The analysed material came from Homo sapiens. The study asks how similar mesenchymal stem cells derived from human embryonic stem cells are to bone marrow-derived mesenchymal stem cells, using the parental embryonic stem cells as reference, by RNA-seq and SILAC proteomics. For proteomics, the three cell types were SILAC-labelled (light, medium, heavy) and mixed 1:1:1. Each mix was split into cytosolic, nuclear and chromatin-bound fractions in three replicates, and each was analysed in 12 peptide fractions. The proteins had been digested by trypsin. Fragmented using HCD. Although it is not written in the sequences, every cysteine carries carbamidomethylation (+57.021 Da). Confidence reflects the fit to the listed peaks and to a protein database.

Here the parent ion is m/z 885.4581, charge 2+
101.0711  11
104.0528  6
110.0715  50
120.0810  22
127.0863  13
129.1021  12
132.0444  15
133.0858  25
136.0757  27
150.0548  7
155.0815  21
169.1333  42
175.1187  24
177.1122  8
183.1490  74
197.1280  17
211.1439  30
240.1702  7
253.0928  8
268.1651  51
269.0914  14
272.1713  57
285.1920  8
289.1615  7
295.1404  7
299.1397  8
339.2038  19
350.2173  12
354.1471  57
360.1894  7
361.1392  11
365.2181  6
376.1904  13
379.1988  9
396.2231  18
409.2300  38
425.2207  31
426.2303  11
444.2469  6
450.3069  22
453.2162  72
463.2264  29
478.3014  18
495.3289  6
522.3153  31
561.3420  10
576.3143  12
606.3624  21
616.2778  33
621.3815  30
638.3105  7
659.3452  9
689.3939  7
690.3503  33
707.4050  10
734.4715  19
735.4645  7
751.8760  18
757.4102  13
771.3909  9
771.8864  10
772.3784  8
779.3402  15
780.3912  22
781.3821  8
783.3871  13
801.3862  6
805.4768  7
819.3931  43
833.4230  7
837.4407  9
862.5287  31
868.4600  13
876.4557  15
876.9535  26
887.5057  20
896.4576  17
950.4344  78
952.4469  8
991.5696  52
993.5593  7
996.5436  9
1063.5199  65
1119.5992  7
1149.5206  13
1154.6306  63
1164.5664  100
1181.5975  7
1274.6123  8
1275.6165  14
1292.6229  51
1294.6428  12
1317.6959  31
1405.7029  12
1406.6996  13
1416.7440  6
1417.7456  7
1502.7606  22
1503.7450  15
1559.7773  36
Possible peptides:
1. PLGPLQTLMENLSSNR	90%
Modified residues: none
Monoisotopic mass: 1768.9142 Da
Mass error: -7.1 ppm
Cleavages seen: 14 of 15
Observed mass: 1768.902 Da
Stretches of unproven order: P1-L2
Interpreted peaks: 1164.5664 y10, 950.4344 y8, 183.1490 a2, 1063.5199 y9, 1292.6229 y11, 268.1651 b3, 819.3931 y7, 1559.7773 y14, 690.3503 y6, 211.1439 b2, 463.2264 y4, 876.9535 prec-NH3^2, 175.1187 y1, 450.3069 a5, 780.3912 y14^2, 1502.7606 y13, 155.0815 internal GP, 606.3624 b6, 339.2038 internal PLQ, 478.3014 b5, 396.2231 internal GPLQ, 876.4557 prec-H2O^2, 1406.6996 y12 isotope, 376.1904 y3, 127.0863 internal GP-CO, 1405.7029 y12, 576.3143 y5, 101.0711 imm(Q), 771.8864 y14-NH3^2, 707.4050 b7, 771.3909 y14-H2O^2, 1274.6123 y11-H2O, 240.1702 a3, 689.3939 b7-H2O, 289.1615 y2, 104.0528 imm(M), 801.3862 y7-H2O, 365.2181 b4